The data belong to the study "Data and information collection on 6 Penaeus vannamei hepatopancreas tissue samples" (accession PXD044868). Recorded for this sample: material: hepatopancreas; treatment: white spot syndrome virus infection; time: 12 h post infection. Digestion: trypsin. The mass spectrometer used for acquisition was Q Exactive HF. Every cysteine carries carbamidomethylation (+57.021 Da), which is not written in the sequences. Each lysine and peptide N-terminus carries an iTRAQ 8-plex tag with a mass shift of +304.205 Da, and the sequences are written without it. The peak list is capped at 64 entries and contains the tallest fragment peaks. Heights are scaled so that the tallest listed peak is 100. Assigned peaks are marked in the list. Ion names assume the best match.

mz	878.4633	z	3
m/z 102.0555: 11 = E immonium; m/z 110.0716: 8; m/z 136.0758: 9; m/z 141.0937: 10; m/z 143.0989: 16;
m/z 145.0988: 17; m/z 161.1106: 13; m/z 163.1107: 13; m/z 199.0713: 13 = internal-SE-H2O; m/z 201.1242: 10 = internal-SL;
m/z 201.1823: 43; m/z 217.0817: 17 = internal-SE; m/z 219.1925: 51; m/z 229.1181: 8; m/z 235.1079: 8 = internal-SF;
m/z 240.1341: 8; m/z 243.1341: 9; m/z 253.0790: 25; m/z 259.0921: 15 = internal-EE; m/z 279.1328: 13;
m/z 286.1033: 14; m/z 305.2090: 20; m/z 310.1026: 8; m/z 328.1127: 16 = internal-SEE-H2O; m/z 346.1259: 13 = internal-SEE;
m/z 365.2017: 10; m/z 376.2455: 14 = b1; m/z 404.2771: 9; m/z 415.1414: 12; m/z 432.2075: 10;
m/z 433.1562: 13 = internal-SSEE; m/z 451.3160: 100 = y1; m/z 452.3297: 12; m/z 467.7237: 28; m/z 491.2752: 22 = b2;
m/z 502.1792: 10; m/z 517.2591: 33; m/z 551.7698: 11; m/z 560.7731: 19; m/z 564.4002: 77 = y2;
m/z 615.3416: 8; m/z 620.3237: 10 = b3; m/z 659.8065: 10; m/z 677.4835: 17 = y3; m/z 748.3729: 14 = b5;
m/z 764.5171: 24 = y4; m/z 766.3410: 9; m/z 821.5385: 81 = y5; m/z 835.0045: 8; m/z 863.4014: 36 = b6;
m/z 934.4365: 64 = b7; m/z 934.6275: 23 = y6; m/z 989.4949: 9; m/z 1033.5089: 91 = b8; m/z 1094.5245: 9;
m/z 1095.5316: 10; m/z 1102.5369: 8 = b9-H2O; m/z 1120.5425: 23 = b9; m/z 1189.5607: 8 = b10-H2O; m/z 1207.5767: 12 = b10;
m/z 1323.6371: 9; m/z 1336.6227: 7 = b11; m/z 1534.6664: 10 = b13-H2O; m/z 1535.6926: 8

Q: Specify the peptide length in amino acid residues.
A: Number of residues: 20.

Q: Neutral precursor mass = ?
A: That works out to 2632.368 Da: (m/z − 1.00728) × 3.

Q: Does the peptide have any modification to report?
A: No, nothing to report.

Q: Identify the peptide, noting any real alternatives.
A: ADEGADAVSSEESFLGSLLK
Confidence: near certain

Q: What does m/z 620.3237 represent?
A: The signal at m/z 620.3237 corresponds to b3, namely the first 3 residues (ADE), charge 1+.

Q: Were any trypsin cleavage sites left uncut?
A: Zero missed sites.